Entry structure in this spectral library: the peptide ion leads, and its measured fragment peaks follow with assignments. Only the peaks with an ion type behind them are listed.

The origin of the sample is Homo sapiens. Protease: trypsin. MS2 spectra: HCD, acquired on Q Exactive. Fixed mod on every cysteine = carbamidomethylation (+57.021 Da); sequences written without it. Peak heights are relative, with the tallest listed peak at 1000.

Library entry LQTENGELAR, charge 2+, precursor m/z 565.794
101.071: 23 (imm. Q)
102.055: 20 (imm. E)
158.092: 11 (y1-NH3)
175.119: 104 (y1)
203.102: 16 (TE-CO internal)
212.103: 16 (QT-H2O internal)
213.087: 25 (TE-H2O internal)
214.155: 20 (a2)
225.123: 116 (b2-NH3)
230.113: 16 (QT internal)
231.097: 18 (TE internal)
242.150: 222 (b2)
246.156: 52 (y2)
325.187: 15 (b3-H2O)
326.171: 13 (b3-NH3)
343.198: 33 (b3)
359.240: 71 (y3)
488.281: 23 (y4)
500.245: 89 (y9-H2O^2+)
545.303: 145 (y5)
556.790: 13 (parent-H2O^2+)
642.317: 37 (y6-NH3)
659.345: 213 (y6)
770.377: 25 (y7-H2O)
771.363: 21 (y7-NH3)
788.388: 173 (y7)
871.424: 48 (y8-H2O)
872.409: 55 (y8-NH3)
889.435: 1000 (y8)
999.482: 11 (y9-H2O)
1000.467: 121 (y9-NH3)
1017.492: 44 (y9)
Assignment confidence: 99%

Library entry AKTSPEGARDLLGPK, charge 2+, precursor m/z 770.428
127.086: 33 (GP-CO internal)
129.102: 713 (y1-H2O)
147.112: 47 (y1)
155.081: 42 (GP internal)
200.139: 357 (b2)
226.155: 76 (y2-H2O)
244.165: 306 (y2)
283.176: 77 (b3-H2O)
301.186: 617 (b3)
327.165: 82 (b7-H2O^2+)
370.208: 84 (b4-H2O)
388.218: 164 (b4)
414.270: 107 (y4)
527.354: 186 (y5)
568.308: 37 (y11-NH3^2+)
576.821: 284 (y11^2+)
611.329: 30 (b12-H2O^2+)
614.314: 53 (b6)
620.337: 279 (b12^2+)
642.381: 38 (y6)
648.846: 50 (b13^2+)
661.855: 73 (y13-H2O^2+)
670.860: 644 (y13^2+)
697.374: 49 (b14^2+)
726.396: 33 (y14-NH3^2+)
734.909: 149 (y14^2+)
761.421: 442 (parent-H2O^2+)
869.524: 31 (y8)
898.478: 29 (b9)
926.539: 218 (y9)
1013.498: 214 (b10)
1055.580: 72 (y10)
1126.582: 84 (b11)
1134.624: 74 (y11-H2O)
1135.613: 86 (y11-NH3)
1152.634: 1000 (y11)
1211.671: 130 (a12)
1221.657: 57 (b12-H2O)
1239.666: 771 (b12)
1296.688: 336 (b13)
1322.706: 72 (y13-H2O)
1340.715: 544 (y13)
Assignment confidence: 99%